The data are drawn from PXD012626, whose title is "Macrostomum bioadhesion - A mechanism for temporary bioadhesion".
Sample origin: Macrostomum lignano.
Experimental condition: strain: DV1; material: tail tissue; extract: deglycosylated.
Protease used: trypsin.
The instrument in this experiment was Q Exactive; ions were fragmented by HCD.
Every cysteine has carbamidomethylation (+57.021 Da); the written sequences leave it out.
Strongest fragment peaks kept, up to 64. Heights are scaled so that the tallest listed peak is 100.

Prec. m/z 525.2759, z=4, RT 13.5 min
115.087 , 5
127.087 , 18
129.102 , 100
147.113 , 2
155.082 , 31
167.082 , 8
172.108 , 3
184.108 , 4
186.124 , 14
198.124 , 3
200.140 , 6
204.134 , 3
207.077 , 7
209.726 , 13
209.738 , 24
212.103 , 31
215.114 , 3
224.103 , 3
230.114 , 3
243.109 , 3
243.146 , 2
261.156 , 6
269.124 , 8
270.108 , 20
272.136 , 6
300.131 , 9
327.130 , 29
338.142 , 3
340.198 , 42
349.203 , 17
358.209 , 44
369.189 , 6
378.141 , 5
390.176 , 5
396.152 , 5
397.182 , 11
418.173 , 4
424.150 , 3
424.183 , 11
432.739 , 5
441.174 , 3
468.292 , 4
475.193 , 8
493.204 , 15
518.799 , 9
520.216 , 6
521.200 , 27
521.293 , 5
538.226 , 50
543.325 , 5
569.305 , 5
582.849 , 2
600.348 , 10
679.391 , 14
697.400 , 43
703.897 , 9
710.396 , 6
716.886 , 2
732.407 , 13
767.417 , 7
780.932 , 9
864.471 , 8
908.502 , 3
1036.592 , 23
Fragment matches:
y1: 147.113
y2: 204.134
y3: 261.156
y4: 358.209
y6: 543.325
y7: 600.348
y8: 697.400
y8^2+: 349.203
y12: 1036.592
y12^2+: 518.799
y13^2+: 582.849
y17^2+: 703.897
y18^2+: 732.407
y19^2+: 780.932
b2: 155.082
b3: 270.108
b4: 327.130
b5: 424.183
b6: 538.226
y1-18: 129.102
y2-18: 186.124
y3-18: 243.146
y4-18: 340.198
b6-18: 520.216
b6-17: 521.200
a2: 127.087
internal-PN-28: 184.108
internal-AK: 200.140
internal-PN: 212.103
internal-GGGA: 243.109
internal-GPN: 269.124
internal-PGGGGA: 397.182
Call: PGDGPNPGGGGAKPGGKPGGKPGGK [very high, 99%]
Modifications: none | Precursor mass error: +1.4 ppm | Explained intensity: 75% | Protein: Sm domain-containing protein (BOX15_Mlig018409g1, A0A267E5M1) | Location: 1-25 | Organism: Macrostomum lignano | Precursor neutral mass: 2097.074 Da | Residues the ladder does not order: P1-G2, G9-A12, P14-K17, G20-K21